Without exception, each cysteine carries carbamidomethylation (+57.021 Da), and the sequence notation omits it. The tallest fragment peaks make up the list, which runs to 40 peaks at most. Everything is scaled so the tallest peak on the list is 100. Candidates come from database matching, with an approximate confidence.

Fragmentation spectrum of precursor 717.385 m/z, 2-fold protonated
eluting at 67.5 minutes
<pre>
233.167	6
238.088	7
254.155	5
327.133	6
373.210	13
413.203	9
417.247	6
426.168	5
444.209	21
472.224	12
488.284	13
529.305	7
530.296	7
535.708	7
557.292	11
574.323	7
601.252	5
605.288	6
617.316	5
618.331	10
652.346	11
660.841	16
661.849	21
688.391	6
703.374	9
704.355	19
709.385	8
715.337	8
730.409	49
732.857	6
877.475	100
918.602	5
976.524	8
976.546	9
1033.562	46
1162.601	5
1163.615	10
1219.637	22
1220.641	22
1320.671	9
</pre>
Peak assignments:
417.247	y3 +LER
488.284	y4 +A
617.316	y5 +E
730.409	y6 +L
877.475	y7 +F
976.546	y8 +V
1033.562	y9 +G
1162.601	y10 +E
1219.637	y11 +G
1320.671	y12 +T
660.841	y12 2+
557.292	b6
704.355	b7 +F
254.155	b3-H2O
1220.641	y11 isotope
What it could be: {"ITGEGVFLEALER": 0.99}
Mods: none | Chemical formula: C64H104N16O21 | Cleavages seen: 10 of 12 | Protein match: fumarate hydratase (CHLRE_06g254400v5, A8HYA9) | Position in protein: 377-389 | Organism: Chlamydomonas reinhardtii | Stretches of unproven order: L11-R13

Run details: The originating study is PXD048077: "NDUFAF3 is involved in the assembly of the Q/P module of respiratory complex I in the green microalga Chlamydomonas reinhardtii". Species sampled: Chlamydomonas reinhardtii. The study asks how mitochondrial complex I, including the ferredoxin bridge and carbonic anhydrase domain, is assembled in Chlamydomonas reinhardtii, focusing on the assembly factor NDUFAF3. Mitochondria from a strain with C-terminally 3xFLAG-tagged NDUFAF3 were used for anti-FLAG immunoprecipitations, compared with wild-type mitochondria. Protein G immunoprecipitations with or without TYKY antibodies were also run, and interacting proteins were identified by mass spectrometry. Recorded for this sample: material: purified mitochondria; extract: immunoprecipitation eluate. The protein sample was treated with trypsin for digestion. Data were collected on Q Exactive.